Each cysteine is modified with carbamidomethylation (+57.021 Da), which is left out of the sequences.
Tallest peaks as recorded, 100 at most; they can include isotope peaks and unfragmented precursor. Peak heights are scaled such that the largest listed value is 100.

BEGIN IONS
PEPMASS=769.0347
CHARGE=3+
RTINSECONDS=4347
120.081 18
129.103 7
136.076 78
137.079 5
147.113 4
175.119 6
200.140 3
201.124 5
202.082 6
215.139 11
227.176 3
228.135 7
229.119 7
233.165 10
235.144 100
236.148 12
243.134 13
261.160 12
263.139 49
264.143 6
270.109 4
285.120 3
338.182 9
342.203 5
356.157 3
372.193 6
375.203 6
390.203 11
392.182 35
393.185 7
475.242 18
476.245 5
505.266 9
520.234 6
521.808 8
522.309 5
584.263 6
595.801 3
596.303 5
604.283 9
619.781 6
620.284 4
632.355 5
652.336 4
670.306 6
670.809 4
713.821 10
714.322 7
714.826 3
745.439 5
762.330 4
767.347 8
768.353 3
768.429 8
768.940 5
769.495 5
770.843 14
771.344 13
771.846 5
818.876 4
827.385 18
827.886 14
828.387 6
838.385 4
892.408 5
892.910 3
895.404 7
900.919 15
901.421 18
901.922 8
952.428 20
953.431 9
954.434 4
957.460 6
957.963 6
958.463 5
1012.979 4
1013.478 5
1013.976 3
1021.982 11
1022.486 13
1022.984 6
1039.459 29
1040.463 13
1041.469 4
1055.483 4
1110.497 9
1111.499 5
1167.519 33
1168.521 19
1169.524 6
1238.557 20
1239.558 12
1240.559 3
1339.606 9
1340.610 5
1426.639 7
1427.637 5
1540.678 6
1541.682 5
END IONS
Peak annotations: 120.08 = F immonium | 136.08 = Y immonium | 137.08 = Y immonium 13C | 200.14 = internal LN-CO | 201.12 = internal VE-CO | 202.08 = internal NS | 215.14 = internal EL-CO | 228.14 = internal LN | 229.12 = internal VE | 233.17 = internal LF-CO | 235.14 = a2 | 236.15 = a2 13C | 243.13 = internal EL | 261.16 = internal LF | 263.14 = b2 | 264.14 = b2 13C | 338.18 = y2 | 342.20 = internal VEL | 372.19 = internal ELF-H2O | 375.20 = internal FLN | 390.20 = internal ELF | 392.18 = b3 | 393.19 = b3 13C | 475.24 = y3 | 476.25 = y3 13C | 505.27 = b4 | 520.23 = y9(2+) | 584.26 = y11(2+) | 604.28 = y4 | 619.78 = y12(2+) | 620.28 = y12(2+) 13C | 652.34 = b5 | 670.31 = y13(2+) | 670.81 = y13(2+) 13C | 713.82 = y14(2+) | 714.32 = y14(2+) 13C | 714.83 = y14(2+) 13C2 | 762.33 = y15-NH3(2+) | 767.35 = y5 | 768.35 = y5 13C | 770.84 = y15(2+) | 771.34 = y15(2+) 13C | 771.85 = y15(2+) 13C2 | 818.88 = y16-NH3(2+) | 827.39 = y16(2+) | 827.89 = y16(2+) 13C | 828.39 = y16(2+) 13C2 | 838.39 = y6 | 892.41 = y17-NH3(2+) | 892.91 = y17-NH3(2+) 13C | 895.40 = y7 | 900.92 = y17(2+) | 901.42 = y17(2+) 13C | 901.92 = y17(2+) 13C2 | 952.43 = y8 | 953.43 = y8 13C | 954.43 = y8 13C2 | 957.46 = y18(2+) | 957.96 = y18(2+) 13C | 958.46 = y18(2+) 13C2 | 1012.98 = y19-H2O(2+) | 1013.48 = y19-NH3(2+) | 1013.98 = y19-NH3(2+) 13C | 1021.98 = y19(2+) | 1022.49 = y19(2+) 13C | 1022.98 = y19(2+) 13C2 | 1039.46 = y9 | 1040.46 = y9 13C | 1041.47 = y9 13C2 | 1110.50 = y10 | 1111.50 = y10 13C | 1167.52 = y11 | 1168.52 = y11 13C | 1169.52 = y11 13C2 | 1238.56 = y12 | 1239.56 = y12 13C | 1240.56 = y12 13C2 | 1339.61 = y13 | 1340.61 = y13 13C | 1426.64 = y14 | 1427.64 = y14 13C | 1540.68 = y15 | 1541.68 = y15 13C
Leading candidate: YVELFLNSTAGASGGAYEHRY
Estimated probability: 99%
Other contenders: none in contention
Modifications: none | Molecular formula: C104H149N27O33 | Theoretical neutral mass: 2304.0811 Da | Explained intensity: 92% | Source protein: Heterogeneous nuclear ribonucleoprotein H (HNRNPH1, P31943) | Location: 356-376 | Protein's organism: Homo sapiens | Measured neutral mass: 2304.082 Da

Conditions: The sample was taken from Homo sapiens. How were the ions fragmented? By HCD.